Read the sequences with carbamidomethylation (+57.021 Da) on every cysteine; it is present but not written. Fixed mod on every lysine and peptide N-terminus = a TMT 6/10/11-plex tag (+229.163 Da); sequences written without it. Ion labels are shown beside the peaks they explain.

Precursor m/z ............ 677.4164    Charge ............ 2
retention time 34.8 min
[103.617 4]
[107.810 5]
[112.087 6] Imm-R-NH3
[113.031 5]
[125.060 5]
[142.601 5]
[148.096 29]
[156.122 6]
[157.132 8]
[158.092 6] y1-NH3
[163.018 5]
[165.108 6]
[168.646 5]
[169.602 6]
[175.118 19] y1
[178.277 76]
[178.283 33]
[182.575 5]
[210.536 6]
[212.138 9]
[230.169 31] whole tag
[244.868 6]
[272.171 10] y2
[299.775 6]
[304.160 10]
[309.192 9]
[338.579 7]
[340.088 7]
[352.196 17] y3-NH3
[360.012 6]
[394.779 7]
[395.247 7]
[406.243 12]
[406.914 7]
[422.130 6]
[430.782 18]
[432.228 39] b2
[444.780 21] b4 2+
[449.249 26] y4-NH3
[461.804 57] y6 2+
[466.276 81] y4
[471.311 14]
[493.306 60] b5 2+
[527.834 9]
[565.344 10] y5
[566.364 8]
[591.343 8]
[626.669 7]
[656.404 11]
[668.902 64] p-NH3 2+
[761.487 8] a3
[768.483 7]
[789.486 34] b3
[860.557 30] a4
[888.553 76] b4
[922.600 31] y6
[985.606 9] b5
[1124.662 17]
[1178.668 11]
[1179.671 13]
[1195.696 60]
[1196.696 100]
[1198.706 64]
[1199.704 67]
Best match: SDKVPPPR
Assignment confidence: secure
Modifications: only the fixed ones | Formula: C55[13C]8H106N14[15N]2O16 | Theoretical neutral mass: 1352.8182 Da | Bonds covered: 6 of 7 | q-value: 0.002 | From protein: Fibronectin (FN1, Q28275) | Location: 868-875 | Stretches of unproven order: S1-D2

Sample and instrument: The study covers Canis lupus familiaris and Angiostrongylus vasorum. The sample: material: serum; health: healthy; tmt channels: Angiostrongylus vasorum ESP-treated and PBS control, 5 dogs each; extract: post-polymer N-terminal peptides (TAILS). Digestion protease: trypsin. Run on Orbitrap Fusion Lumos, fragmented with HCD.